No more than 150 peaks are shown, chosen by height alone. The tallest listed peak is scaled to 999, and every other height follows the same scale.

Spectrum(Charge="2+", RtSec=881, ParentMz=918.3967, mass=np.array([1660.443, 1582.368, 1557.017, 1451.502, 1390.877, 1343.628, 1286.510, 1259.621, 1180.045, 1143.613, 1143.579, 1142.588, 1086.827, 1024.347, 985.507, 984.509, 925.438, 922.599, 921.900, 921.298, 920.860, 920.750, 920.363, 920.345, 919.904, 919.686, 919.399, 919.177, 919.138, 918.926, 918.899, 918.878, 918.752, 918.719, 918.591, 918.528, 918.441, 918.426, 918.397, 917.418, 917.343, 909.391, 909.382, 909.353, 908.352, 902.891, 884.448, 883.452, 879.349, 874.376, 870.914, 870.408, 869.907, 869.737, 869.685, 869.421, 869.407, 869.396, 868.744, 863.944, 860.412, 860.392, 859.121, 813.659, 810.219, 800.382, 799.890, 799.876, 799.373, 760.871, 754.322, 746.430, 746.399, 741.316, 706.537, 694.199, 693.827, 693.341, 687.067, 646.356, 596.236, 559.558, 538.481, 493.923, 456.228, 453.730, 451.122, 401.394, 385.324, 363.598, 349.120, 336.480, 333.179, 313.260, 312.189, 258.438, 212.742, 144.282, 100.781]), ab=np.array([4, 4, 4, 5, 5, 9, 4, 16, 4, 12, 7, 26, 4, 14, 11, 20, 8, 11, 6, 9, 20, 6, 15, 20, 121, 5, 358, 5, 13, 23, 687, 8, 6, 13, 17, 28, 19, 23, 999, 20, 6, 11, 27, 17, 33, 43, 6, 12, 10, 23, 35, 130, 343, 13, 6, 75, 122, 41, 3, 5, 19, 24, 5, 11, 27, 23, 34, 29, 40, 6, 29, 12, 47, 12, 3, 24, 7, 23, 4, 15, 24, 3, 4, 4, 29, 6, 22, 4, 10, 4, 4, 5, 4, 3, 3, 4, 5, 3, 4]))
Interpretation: DPAS[Phospho]DQMKHWKEQR
Confidence: fairly confident
PTMs: phosphorylation on S4; Elemental formula: C74H115N24O27PS; Protein: Catalase (CAT, P00432); Protein positions: 6-19; Order not fixed by the main ion series: D1-S4, D5-Q6, M7-K8, W10-R14
Explained peaks:
mz,ion
746.399,y_5
883.452,y_6 +H
1142.588,y_8 +MK
693.341,y_10++ +DQ
451.122,b_4
596.236,b_6-H3PO4
869.407,p-H3PO4++
909.391,p-H2O++
918.397,p++

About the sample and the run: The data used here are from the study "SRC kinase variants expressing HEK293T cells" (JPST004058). The sample comes from Homo sapiens. Recorded for this sample: strain: HEK293T; material: cell lysate; extract: TiO2 phosphopeptide enrichment. The peptides result from digestion with trypsin.